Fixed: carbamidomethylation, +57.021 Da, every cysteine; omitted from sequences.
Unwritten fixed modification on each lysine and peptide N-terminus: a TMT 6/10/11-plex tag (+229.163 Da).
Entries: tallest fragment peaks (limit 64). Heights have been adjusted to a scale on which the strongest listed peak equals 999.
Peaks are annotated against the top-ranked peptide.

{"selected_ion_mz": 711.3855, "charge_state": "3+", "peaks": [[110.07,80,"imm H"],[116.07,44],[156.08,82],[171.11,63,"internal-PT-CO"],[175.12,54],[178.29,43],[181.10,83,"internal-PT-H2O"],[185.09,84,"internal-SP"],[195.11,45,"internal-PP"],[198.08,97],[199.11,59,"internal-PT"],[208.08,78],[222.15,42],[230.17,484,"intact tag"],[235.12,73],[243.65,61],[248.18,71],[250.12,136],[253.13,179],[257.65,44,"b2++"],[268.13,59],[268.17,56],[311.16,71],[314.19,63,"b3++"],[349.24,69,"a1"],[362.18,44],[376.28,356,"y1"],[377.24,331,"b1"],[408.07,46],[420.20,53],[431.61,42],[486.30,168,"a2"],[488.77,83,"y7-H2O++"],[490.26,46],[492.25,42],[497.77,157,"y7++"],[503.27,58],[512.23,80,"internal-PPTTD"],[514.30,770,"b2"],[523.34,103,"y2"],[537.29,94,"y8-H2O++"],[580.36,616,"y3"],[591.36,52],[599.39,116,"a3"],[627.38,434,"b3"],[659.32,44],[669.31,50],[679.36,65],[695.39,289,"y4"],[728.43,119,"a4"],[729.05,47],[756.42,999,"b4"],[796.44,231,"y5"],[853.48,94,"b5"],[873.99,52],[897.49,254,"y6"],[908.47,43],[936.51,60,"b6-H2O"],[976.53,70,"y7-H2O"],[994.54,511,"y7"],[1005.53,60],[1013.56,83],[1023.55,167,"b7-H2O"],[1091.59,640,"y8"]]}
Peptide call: FHLEPTSPPTTDGFK
Chance of being right: 99%
Lower-ranked matches: nothing close
Elemental formula: C93[13C]8H152N20[15N]2O28; Monoisotopic mass: 2131.1356 Da; Error: -0.4 ppm; Source protein: Glycogen [starch] synthase, liver (Gys2, Q8VCB3); Species: Mus musculus

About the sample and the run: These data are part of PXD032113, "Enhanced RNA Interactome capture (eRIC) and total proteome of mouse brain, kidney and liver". The material is from Mus musculus. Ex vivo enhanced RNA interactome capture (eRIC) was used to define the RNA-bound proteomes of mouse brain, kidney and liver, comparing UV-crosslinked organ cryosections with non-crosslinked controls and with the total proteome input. Recorded for this sample: strain: C57BL/6J; genotype: wild type. Digestion was done with trypsin. MS/MS acquired on Orbitrap Fusion Lumos.